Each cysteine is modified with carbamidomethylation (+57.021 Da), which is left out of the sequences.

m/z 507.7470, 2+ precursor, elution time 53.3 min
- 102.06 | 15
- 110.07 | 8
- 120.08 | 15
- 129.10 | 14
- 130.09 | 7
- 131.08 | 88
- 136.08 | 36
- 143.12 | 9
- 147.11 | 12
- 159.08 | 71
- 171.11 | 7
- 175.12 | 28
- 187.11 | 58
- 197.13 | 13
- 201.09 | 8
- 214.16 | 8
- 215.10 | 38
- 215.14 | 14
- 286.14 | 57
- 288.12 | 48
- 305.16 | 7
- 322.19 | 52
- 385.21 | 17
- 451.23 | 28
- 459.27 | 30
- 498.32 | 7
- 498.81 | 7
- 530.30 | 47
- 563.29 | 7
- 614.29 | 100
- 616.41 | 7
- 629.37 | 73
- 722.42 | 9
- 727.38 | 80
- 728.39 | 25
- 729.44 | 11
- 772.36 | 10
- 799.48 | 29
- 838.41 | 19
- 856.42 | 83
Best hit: SAELYEFR (99%)
Modified residues: none
Molecular formula: C46H67N11O15
Bonds covered: 6 of 7
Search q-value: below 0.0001
Protein's organism: Homo sapiens
Order not shown by the fragments: S1-A2
Peak labels:
y1 175.12
y2 322.19
y3 451.23
y4 614.29
y5 727.38
y6 856.42
b2 159.08
b3 288.12
y2-NH3 305.16
y6-H2O 838.41
a2 131.08
internal AE 201.09
E immonium 102.06
F immonium 120.08
Y immonium 136.08

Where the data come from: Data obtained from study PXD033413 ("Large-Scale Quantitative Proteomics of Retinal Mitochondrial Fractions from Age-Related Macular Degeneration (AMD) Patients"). In terms of species, the sample is from Homo sapiens. Recorded for this sample: material: retinal pigment epithelium, organelle-enriched fraction; clinical group: early AMD (Minnesota Grading System stage 2). Digested with trypsin. Data acquired on Orbitrap Fusion Lumos.